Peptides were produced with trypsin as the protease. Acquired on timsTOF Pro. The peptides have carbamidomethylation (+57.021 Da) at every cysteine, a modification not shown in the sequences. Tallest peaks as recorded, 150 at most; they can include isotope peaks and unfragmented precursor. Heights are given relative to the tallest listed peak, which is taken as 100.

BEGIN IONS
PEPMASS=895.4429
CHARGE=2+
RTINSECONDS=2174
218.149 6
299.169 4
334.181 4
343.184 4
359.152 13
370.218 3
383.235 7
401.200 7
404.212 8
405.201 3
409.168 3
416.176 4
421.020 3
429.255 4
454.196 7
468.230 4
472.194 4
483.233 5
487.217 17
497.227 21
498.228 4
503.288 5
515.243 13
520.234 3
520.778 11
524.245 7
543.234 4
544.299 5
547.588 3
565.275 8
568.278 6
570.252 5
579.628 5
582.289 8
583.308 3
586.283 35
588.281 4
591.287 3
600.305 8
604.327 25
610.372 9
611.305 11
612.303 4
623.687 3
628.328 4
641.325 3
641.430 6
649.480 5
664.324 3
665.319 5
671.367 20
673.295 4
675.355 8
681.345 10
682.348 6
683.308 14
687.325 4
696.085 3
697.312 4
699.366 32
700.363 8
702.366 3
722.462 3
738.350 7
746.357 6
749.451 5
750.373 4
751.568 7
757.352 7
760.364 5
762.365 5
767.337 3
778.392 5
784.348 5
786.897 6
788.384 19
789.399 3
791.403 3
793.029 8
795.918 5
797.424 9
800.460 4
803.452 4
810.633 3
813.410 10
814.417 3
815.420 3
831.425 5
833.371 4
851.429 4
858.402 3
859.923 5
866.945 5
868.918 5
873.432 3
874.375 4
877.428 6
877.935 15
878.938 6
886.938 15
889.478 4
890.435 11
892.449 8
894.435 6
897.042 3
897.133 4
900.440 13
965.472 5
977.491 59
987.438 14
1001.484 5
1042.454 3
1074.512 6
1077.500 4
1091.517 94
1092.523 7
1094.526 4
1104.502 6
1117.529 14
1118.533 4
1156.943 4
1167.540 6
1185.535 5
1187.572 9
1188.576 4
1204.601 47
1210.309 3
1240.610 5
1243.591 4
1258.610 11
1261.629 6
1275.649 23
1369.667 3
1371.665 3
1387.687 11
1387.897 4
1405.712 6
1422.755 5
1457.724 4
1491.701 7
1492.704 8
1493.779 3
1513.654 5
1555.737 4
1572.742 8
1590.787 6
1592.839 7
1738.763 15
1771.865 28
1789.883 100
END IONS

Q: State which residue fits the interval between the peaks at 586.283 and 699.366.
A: That is a gap of 113.083, so it matches leucine or isoleucine (L/I) (residue mass 113.084).

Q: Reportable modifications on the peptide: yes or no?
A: Negative.

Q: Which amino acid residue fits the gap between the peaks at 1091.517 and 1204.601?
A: The gap comes to 113.084. The residue that fits is leucine or isoleucine (L/I), residue mass 113.084.

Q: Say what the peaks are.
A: y2 = 218.149, y4 = 404.212, y5 = 503.288, y6 = 604.327, y7 = 675.355, y8 = 789.399, y10 = 977.491, y11 = 1091.517, y12 = 1204.601, y13 = 1275.649, y15 = 1491.701, y15++ = 746.357, y16 = 1590.787, y16++ = 795.918, y17++ = 859.923, b3 = 299.169, b5 = 515.243, b6 = 586.283, b7 = 699.366, b8 = 813.410, b9 = 900.440, b10 = 1001.484, b15 = 1457.724, b16 = 1572.742, y9-NH3 = 873.432, y11-NH3 = 1074.512, y12-NH3 = 1187.572, y13-NH3 = 1258.610, y14-NH3 = 1387.687, y16-H2O++ = 786.897, y17-NH3++ = 851.429, b5-H2O = 497.227, b6-H2O = 568.278, b7-H2O = 681.345, b14-NH3 = 1369.667, b16-NH3 = 1555.737, a7 = 671.367, prec-NH3++ = 886.938, prec = 1789.883, SEAI internal = 401.200, b5-H2O M+1 = 498.228, b7-H2O M+1 = 682.348, b7 M+1 = 700.363, b8 M+1 = 814.417, b8 M+2 = 815.420, y11 M+1 = 1092.523, y12-NH3 M+1 = 1188.576, y15 M+1 = 1492.704

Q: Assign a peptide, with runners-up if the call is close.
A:
* AQVSEAINSTNATVADAK: near certain

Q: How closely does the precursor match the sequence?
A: The m/z should be 895.4500 in theory, so the error is -7.9 ppm.